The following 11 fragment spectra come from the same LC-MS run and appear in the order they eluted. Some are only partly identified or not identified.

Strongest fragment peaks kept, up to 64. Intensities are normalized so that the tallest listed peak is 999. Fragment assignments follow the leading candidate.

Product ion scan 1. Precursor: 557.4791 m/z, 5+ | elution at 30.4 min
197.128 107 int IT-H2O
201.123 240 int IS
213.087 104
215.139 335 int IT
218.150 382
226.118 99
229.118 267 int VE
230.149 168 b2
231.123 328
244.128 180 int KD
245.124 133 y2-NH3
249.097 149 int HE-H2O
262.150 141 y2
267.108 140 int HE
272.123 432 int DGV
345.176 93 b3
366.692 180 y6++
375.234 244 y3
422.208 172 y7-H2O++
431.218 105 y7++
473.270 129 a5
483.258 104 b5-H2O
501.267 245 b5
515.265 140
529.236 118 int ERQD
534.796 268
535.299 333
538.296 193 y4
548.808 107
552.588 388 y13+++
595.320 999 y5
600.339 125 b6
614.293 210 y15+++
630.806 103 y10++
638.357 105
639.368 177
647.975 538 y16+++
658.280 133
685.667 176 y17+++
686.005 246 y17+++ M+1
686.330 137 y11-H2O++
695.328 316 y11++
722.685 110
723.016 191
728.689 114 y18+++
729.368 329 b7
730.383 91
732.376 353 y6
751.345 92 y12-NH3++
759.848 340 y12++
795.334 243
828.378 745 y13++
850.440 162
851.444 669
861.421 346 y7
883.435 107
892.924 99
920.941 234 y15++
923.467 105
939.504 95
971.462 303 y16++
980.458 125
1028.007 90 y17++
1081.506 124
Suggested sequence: TKDGVVEITGKHEERQDEHGYISR
Match confidence: firm, 99%

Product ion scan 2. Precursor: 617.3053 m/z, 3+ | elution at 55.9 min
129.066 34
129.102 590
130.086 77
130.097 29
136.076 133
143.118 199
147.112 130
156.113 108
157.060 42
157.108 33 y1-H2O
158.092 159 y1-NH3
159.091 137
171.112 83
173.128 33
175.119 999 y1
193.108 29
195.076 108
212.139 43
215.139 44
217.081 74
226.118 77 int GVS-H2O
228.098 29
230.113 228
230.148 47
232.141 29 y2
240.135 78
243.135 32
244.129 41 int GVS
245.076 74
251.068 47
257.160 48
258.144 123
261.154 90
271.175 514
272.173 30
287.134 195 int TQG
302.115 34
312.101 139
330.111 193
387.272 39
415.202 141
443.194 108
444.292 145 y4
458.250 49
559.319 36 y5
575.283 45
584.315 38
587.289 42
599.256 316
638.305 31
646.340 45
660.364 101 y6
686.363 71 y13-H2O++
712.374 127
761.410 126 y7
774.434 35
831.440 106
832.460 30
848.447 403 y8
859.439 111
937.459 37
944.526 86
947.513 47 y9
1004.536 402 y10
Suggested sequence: [Carbamyl]-EC[Carbamidomethyl]KRTQGVSTTDLVGR
Match confidence: good, 90%

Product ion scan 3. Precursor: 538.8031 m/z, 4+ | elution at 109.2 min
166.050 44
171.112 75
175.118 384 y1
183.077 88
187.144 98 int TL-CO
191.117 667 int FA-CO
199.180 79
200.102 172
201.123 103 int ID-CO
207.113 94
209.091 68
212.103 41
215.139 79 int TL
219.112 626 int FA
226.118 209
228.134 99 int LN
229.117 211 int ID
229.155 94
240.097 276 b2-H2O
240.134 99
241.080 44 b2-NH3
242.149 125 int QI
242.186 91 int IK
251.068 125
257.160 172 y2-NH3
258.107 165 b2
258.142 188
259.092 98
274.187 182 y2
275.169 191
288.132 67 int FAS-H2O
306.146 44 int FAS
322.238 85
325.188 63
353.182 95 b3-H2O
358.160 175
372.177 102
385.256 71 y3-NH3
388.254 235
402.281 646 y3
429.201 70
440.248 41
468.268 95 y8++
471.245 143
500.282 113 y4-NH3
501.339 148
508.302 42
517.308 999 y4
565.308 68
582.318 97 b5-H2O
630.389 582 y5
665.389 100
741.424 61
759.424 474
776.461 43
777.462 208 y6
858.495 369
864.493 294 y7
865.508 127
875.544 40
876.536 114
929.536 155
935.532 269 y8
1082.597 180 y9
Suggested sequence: EQIKTLNNKFASFIDKVR picked at isotope +1
Match confidence: good, 90%

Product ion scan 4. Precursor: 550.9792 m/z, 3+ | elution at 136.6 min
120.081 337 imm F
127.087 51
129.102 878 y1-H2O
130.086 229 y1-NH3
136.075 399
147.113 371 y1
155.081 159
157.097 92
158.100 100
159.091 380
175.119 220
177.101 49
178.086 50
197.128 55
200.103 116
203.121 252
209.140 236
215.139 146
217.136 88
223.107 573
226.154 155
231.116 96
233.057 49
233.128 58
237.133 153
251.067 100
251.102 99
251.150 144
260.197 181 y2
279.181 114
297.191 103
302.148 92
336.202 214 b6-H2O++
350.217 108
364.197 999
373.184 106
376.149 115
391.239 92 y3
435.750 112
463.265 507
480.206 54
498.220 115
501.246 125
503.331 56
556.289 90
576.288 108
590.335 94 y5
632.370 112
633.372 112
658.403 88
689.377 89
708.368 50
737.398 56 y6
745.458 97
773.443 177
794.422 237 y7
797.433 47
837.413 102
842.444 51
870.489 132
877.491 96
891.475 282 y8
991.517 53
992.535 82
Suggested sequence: [Carbamyl]-ALHVPKAPGFAQMLK
Match confidence: good, 90%

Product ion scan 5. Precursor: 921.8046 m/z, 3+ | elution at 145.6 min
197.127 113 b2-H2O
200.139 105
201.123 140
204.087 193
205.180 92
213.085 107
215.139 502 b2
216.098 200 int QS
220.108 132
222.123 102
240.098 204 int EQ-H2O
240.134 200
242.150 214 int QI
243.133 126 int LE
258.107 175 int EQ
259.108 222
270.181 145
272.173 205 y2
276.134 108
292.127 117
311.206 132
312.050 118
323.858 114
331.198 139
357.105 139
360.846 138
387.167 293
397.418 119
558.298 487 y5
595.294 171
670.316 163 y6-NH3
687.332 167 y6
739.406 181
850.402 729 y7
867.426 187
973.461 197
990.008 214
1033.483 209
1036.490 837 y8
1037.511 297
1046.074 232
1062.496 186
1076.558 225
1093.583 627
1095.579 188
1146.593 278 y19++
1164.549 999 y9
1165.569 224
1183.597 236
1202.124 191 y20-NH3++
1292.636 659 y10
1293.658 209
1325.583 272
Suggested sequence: TLEQSN[Deamidated]SKLEVQIKQWYETNAPR
Match confidence: tentative, 45%
Also possible: TLEQSNSKLEVQ[Deamidated]IKQWYETNAPR (speculative, 25%); TLEQSNSKLEVQIKQWYETNAPR picked at isotope +1 (speculative, 15%); TLEQ[Deamidated]SNSKLEVQIKQWYETNAPR (speculative, 5%)

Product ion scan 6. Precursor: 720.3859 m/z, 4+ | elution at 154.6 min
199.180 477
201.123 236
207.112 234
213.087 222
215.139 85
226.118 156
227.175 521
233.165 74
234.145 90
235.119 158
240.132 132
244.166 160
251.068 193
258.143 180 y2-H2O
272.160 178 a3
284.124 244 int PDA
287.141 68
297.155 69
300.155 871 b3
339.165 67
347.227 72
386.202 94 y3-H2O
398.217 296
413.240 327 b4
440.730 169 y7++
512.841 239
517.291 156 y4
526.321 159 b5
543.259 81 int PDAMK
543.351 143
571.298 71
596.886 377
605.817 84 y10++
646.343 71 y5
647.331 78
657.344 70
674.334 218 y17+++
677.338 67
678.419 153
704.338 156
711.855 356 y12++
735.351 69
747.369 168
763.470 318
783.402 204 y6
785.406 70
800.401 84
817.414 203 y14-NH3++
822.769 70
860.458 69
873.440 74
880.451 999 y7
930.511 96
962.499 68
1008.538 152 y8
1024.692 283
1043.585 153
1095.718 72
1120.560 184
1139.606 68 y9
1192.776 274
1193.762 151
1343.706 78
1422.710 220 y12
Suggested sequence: DAIILIFANKQDLPDAMKPHEIQEK picked at isotope +1
Match confidence: fair, 75%
Also possible: DAIILIFAN[Deamidated]KQDLPDAMKPHEIQEK (speculative, 10%); DAIILIFANKQ[Deamidated]DLPDAMKPHEIQEK (speculative, 5%)

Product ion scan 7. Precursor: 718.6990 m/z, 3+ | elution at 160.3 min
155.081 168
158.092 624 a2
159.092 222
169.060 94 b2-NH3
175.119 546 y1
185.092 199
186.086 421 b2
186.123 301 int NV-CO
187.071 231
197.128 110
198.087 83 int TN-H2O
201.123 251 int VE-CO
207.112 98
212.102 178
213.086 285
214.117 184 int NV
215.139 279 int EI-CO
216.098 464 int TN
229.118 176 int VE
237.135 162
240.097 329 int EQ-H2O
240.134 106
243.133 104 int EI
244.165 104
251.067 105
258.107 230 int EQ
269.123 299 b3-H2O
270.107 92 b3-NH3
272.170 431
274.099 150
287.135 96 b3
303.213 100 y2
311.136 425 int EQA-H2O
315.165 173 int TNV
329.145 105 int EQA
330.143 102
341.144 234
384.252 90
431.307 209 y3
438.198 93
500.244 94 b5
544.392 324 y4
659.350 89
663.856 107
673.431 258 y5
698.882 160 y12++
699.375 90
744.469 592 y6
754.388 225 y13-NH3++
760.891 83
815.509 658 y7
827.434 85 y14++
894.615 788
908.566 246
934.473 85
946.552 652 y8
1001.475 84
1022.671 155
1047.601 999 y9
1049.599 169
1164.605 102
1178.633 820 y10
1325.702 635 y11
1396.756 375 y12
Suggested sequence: NATNVEQAFMTMAAEIKKR picked at isotope +1
Match confidence: good, 90%

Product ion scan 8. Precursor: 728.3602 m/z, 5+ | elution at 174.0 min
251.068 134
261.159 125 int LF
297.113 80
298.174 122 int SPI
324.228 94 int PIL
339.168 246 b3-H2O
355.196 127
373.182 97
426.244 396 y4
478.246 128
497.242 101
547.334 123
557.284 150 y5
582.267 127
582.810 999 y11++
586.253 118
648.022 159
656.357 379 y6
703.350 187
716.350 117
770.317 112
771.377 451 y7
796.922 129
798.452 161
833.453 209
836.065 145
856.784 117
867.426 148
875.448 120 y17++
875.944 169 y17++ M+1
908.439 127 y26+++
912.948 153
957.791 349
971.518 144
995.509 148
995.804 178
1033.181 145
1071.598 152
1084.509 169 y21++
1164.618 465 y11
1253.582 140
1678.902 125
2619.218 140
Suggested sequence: ELNSPILFAFSHLESSDGEAGRDPPAKDVMPGPR picked at isotope +1
Match confidence: tentative, 60%

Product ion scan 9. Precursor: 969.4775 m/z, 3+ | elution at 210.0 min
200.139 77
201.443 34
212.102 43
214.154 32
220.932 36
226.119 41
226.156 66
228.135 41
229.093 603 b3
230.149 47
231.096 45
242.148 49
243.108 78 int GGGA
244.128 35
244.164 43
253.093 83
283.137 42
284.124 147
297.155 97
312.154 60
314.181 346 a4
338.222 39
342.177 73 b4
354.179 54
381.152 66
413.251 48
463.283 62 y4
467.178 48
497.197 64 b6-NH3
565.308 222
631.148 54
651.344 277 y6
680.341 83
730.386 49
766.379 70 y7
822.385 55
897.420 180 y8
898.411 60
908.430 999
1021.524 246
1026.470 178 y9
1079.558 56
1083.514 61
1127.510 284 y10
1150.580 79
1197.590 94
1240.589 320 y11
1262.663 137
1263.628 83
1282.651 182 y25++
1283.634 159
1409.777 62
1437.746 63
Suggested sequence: GGNIGDGGGAADRVINQILTEMDGMSTKK picked at isotope +1
Match confidence: good, 90%

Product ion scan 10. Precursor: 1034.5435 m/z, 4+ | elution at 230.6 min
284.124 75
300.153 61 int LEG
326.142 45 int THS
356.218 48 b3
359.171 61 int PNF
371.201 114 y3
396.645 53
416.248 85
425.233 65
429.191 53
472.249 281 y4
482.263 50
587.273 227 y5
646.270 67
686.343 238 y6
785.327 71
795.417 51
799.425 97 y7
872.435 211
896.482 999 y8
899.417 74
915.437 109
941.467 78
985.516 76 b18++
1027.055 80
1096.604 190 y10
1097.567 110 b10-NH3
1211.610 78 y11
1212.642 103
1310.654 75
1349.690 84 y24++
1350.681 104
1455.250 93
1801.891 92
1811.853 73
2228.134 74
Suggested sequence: LLEGEESRISLPLPNFSSLN[Deamidated]LRETNLDSLPLVDTHSK
Match confidence: speculative, 30%
Also possible: LLEGEESRISLPLPNFSSLNLRETN[Deamidated]LDSLPLVDTHSK (speculative, 30%); LLEGEESRISLPLPN[Deamidated]FSSLNLRETNLDSLPLVDTHSK (speculative, 25%)

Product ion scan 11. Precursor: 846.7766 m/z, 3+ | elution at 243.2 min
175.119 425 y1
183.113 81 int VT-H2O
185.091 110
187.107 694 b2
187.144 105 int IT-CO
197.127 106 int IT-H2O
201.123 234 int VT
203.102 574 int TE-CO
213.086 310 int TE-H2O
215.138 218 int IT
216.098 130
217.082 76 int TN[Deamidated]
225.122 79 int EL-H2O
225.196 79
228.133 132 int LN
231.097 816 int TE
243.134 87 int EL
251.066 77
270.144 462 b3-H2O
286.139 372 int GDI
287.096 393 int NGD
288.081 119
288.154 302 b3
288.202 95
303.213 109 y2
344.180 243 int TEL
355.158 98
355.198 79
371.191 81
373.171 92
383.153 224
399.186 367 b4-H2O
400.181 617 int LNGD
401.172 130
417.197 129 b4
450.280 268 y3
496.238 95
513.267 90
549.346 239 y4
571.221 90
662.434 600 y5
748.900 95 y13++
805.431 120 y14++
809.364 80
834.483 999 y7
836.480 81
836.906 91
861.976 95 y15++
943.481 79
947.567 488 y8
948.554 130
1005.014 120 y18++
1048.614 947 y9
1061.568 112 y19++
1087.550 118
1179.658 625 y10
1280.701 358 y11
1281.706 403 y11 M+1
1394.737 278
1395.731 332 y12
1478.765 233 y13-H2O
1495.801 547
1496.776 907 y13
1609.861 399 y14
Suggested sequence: SVTELNGDIITN[Deamidated]TMTLGDIVFKR
Match confidence: firm, 98%

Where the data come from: The sample was taken from Homo sapiens. Sample conditions: material: colon mucosa biopsy; clinical group: rheumatoid arthritis, gastrointestinal healthy; method: label-free LC-MS/MS, Q Exactive Plus, positive DDA. Enzyme used for proteolysis: trypsin. MS2 fragmentation method: HCD.